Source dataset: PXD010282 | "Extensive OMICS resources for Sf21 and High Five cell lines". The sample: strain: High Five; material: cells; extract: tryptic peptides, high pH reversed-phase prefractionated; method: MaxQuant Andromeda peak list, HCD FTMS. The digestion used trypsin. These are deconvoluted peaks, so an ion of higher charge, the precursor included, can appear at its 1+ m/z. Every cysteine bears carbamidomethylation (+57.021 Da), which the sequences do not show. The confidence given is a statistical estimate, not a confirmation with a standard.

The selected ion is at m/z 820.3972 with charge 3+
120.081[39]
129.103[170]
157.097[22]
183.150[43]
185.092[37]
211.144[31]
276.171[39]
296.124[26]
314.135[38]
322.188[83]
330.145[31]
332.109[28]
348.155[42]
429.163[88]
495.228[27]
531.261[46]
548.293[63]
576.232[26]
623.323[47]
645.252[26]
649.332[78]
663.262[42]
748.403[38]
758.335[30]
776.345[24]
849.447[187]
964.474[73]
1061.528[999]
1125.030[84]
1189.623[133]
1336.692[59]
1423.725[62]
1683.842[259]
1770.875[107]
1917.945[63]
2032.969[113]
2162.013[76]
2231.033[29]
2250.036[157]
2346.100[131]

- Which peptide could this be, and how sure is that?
  LPSEDFSPYSFKPDTVTPEFR
Assignment confidence: 99%
Alternatives: -

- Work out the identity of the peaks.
  1061.528 y9+; 1683.842 y14+; 849.447 y7+; 1189.623 y10+; 2346.100 y20+; 2032.969 y17+; 1770.875 y15+; 429.163 int. PSED; 1125.030 y19++; 322.188 y2+; 649.332 y5+; 2162.013 y18+; 964.474 y8+; 1917.945 y16+; 1423.725 y12+; 1336.692 y11+; 623.323 int. PYSFK; 183.150 a2+; 348.155 int. SPY; 663.262 int. PSEDFS; 120.081 imm F; 276.171 int. FK; 314.135 int. PSE; 748.403 y6+; 185.092 int. PS; 211.144 b2+; 330.145 int. SPY-H2O; 758.335 b7-H2O+; 2231.033 y19-H2O+; 332.109 int. SED; 495.228 int. FSPY; 296.124 int. PSE-H2O; 576.232 int. PSEDF; 776.345 b7+; 157.097 int. PS-CO

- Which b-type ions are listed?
  b2 and b7.